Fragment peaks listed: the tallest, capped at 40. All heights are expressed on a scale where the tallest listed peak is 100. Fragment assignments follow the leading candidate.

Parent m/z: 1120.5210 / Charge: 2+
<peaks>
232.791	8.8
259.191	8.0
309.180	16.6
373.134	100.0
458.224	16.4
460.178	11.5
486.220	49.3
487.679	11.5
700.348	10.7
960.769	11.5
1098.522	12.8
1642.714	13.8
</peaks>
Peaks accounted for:
* 373.134 = b3
* 458.224 = a4
* 486.220 = b4
* 700.348 = b6
* 1098.522 = y10
Top hit: (cam)-AEDLITNNDVDYSTNQATAK
How sure: low, 40%
Alternatives: n/a

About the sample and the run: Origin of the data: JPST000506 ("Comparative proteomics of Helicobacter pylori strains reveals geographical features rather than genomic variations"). Sample conditions: organism: Helicobacter pylori. Digest: trypsin.